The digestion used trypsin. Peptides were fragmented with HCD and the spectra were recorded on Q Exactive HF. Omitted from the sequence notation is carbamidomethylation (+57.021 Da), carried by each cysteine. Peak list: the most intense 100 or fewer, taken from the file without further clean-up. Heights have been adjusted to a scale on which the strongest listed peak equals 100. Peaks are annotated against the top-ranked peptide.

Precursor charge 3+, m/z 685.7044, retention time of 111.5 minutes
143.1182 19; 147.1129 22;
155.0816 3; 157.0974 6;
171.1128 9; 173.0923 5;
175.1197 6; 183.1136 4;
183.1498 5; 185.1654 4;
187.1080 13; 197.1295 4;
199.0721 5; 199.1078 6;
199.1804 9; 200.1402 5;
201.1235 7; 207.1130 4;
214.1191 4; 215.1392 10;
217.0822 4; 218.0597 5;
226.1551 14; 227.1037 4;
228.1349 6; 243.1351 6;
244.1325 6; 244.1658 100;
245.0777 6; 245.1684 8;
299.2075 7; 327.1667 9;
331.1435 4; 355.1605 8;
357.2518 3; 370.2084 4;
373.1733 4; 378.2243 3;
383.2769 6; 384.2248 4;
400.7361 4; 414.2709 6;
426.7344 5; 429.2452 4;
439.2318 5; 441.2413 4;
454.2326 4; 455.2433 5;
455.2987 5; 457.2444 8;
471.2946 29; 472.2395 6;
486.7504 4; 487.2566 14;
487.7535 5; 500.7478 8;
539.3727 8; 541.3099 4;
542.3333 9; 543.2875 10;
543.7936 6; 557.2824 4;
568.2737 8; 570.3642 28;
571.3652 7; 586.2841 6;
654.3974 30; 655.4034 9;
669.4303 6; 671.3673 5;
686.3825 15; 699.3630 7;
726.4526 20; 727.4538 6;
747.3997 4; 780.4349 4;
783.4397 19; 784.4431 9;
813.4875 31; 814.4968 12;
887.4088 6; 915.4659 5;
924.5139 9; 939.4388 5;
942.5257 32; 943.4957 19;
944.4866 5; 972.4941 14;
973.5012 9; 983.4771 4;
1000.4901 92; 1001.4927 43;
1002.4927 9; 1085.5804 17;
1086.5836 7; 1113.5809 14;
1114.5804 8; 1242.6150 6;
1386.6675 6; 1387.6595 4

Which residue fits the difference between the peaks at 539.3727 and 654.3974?
Between the peaks lies a gap of 115.0247, matching aspartate (D), for which the residue mass is 115.0269.

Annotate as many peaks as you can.
147.1129 -> y1 +K, 244.1658 -> y2 +P, 357.2518 -> y3 +I, 414.2709 -> y4 +G, 471.2946 -> y5 +G, 570.3642 -> y6 +V, 669.4303 -> y7 +V, 726.4526 -> y8 +G, 813.4875 -> y9 +S, 942.5257 -> y10 +E, 383.2769 -> b3 +ILR, 539.3727 -> b5 +GV, 654.3974 -> b6 +D, 783.4397 -> b7 +E, 472.2395 -> b8++ +C, 1000.4901 -> b9 +G, 500.7478 -> b9++, 1113.5809 -> b10 +I, 557.2824 -> b10++, 1242.6150 -> b11 +E, 1386.6675 -> b13 +SG, 226.1551 -> y2-H2O, 924.5139 -> y10-H2O, 983.4771 -> b9-NH3, 199.1804 -> a2, 972.4941 -> a9, 1085.5804 -> a10, 143.1182 -> GI-CO internal, 157.0974 -> GV internal, 171.1128 -> GI internal, 199.0721 -> ES-H2O internal, 214.1191 -> VGG internal, 215.1392 -> IE-CO internal, 217.0822 -> ES internal, 218.0597 -> CG internal, 228.1349 -> GGI internal, 243.1351 -> IE internal, 245.0777 -> DE internal, 331.1435 -> CGI internal, 373.1733 -> ESGV internal, 245.1684 -> y2 isotope, 571.3652 -> y6 isotope, 655.4034 -> b6 isotope, 727.4538 -> y8 isotope, 784.4431 -> b7 isotope, 814.4968 -> y9 isotope, 973.5012 -> a9 isotope, 1001.4927 -> b9 isotope, 1002.4927 -> b9 2nd isotope, 1086.5836 -> a10 isotope, 1114.5804 -> b10 isotope, 1387.6595 -> b13 isotope

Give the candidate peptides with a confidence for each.
ILRGVDECGIESGVVGGIPK (high)

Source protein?
Cathepsin B-like cysteine proteinase 6 (cpr-6, P43510, Caenorhabditis elegans), residues 339 to 358.

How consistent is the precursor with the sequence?
That is an error of +4.1 ppm, since the calculated m/z is 685.7016.

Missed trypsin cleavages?
The chain stayed uncut after R3, which makes 1.

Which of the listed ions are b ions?
b3, b5, b6, b7, b8, b9, b10, b11 and b13.